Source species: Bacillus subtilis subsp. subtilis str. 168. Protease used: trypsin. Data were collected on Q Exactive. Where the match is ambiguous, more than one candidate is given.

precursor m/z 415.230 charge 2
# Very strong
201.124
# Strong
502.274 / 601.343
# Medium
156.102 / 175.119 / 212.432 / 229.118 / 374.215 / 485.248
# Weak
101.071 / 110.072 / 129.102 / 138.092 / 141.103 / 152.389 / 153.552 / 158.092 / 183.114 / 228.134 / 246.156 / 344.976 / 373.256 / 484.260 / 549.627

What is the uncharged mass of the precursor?
828.445 Da [(m/z − 1.00728) × 2].

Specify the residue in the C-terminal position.
The residue is arginine (R).

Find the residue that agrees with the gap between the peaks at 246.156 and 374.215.
Gap: 128.059 | Match: glutamine (Q) | Residue mass: 128.059

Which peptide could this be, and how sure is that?
DIVQQAR, almost certain

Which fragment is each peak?
imm Q (101.071), y1-NH3 (158.092), y1 (175.119), a2 (201.124), int VQ (228.134), b2 (229.118), y2 (246.156), y3 (374.215), y4-H2O (484.260), y4-NH3 (485.248), y4 (502.274), y5 (601.343)

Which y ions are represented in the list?
y1, y2, y3, y4 and y5.

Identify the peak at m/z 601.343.
m/z 601.343 is due to y5, that is, the last 5 residues (VQQAR), charge 1+.

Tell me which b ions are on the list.
b2.